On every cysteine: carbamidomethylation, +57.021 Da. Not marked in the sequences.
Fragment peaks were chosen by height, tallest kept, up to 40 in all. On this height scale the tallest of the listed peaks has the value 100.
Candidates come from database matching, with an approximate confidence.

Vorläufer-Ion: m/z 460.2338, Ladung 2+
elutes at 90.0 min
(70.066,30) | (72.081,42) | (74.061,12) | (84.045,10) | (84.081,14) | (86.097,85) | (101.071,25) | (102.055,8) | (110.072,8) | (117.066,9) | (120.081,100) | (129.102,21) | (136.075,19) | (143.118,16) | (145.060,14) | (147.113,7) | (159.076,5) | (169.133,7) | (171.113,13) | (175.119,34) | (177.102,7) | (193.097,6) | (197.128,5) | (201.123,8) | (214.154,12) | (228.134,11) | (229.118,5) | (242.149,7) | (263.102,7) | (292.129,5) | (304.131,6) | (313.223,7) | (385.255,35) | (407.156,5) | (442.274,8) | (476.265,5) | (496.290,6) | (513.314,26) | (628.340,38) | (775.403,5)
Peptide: SGFDQPLR (secure)
Modified residues: none
Theoretical neutral mass: 918.4559 Da
Precursor error: -3.1 ppm
Matched intensity: 63%
Bond coverage: 5 of 7
Residues the ladder does not order: S1-G2, P6-L7
Peak assignments:
* 175.12 = y1
* 385.26 = y3
* 513.31 = y4
* 628.34 = y5
* 775.40 = y6
* 145.06 = b2
* 292.13 = b3
* 407.16 = b4
* 496.29 = y4-NH3
* 117.07 = a2
* 263.10 = internal-FD
* 70.07 = P immonium
* 84.05 = Q-NH3 immonium
* 86.10 = L/I immonium
* 101.07 = Q immonium
* 120.08 = F immonium

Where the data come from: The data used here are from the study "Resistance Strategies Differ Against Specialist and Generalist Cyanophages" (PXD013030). Sample details: organism: Synechococcus; treatment: cyanophage infection. Proteins were subjected to digestion with trypsin. The instrument was Q Exactive, and the fragmentation method was HCD.